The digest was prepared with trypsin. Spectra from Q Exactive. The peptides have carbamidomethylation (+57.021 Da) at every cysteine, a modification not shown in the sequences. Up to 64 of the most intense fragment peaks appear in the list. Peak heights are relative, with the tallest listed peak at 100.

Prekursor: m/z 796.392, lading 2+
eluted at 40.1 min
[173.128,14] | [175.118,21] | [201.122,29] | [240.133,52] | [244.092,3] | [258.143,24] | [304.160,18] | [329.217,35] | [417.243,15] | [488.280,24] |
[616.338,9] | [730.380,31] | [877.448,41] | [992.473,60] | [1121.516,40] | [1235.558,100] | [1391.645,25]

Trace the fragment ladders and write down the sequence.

The precursor at m/z 796.392 with charge 2+ has a neutral mass of 1590.769 Da.

y ions read from the C-terminal end; the starting point is water plus a proton (19.018):
y1 175.118: +156.100 = R
y2 304.160: +129.042 = E
y3 417.243: +113.083 = L/I
y4 488.280: +71.037 = A
y5 616.338: +128.058 = Q
y6 730.380: +114.042 = N
y7 877.448: +147.068 = F
y8 992.473: +115.025 = D
y9 1121.516: +129.043 = E
y10 1235.558: +114.042 = N
y? 1391.645: +156.087 = a gap (could be R, or G + V, in either order)
Last y ion to MH+: 200.13 = a gap (could be L/I + S, or T + V, in either order)

The b ladder begins at 1.007 (a proton) and is read from the N-terminus:
b2 201.122: +200.115 = a gap (could be L/I + S, or T + V, in either order)
b3 258.143: +57.021 = G

Between the cleavages of b 258.143 and y 1235.558, by the precursor mass: 99.08 = V

Result: [200.115 Da]GVNEDFNQALER, incomplete where a mass is shown. L is written for L/I.

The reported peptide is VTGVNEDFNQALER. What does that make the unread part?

200.115 = VT (calculated 200.116)
Calculated mass 1590.764 Da; observed 1590.769 Da.

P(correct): 0.99
Fragment ions:
mz,ion
1235.558,y10
992.473,y8
240.133,b3-H2O
877.448,y7
1121.516,y9
730.380,y6
201.122,b2
1391.645,y12
258.143,b3
488.280,y4
175.118,y1
304.160,y2
417.243,y3
173.128,a2
616.338,y5
244.092,internal-NE